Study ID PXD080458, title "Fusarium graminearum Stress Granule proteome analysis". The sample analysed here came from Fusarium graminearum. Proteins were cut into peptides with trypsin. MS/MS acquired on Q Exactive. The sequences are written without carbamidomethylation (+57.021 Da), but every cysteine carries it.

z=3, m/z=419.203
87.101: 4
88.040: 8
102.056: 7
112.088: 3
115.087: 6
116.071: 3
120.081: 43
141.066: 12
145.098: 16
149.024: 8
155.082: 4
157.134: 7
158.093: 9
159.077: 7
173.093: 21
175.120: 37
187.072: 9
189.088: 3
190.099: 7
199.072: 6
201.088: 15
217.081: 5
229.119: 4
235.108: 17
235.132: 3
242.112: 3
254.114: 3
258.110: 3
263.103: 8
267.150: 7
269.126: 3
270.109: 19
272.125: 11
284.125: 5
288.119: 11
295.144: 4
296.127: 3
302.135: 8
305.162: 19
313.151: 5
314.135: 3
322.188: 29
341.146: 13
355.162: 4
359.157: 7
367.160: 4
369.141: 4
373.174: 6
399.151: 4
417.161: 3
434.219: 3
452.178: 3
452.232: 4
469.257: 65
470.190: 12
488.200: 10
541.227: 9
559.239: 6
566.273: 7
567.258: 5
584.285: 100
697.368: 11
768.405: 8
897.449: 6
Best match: ADTAEAIDFFR
Reliability: 99%
Modifications: none
Formula: C56H82N14O19
Intensity explained: 87%
Backbone bonds with an ion: 9 of 10
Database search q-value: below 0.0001
Protein: alcohol dehydrogenase (FUG_LOCUS474722, A0A2H3HJW1)
Position in protein: 305-315
Organism: Gibberella zeae
Stretches of unproven order: A1-D2
Labelled peaks:
mz,ion
88.040,imm(D)
102.056,imm(E)
112.088,imm(R-NH3)
120.081,imm(F)
145.098,internal TA-CO
155.082,internal TA-H2O
158.093,y1-NH3
159.077,a2
173.093,internal TA
175.120,y1
187.072,b2
189.088,internal DT-CO
199.072,internal DT-H2O
201.088,internal AE
217.081,internal DT
229.119,internal ID
235.108,internal DF-CO
235.132,y3++
254.114,internal AEA-H2O
263.103,internal DF
267.150,internal FF-CO
270.109,b3-H2O
272.125,internal AEA
284.125,internal TAE-H2O
288.119,b3
295.144,internal FF
302.135,internal TAE
305.162,y2-NH3
322.188,y2
341.146,b4-H2O
359.157,b4
373.174,internal TAEA
417.161,internal DTAE
452.232,y3-NH3
469.257,y3
470.190,b5-H2O
488.200,b5
541.227,b6-H2O
559.239,b6
566.273,y4-H2O
567.258,y4-NH3
584.285,y4
697.368,y5
768.405,y6
897.449,y7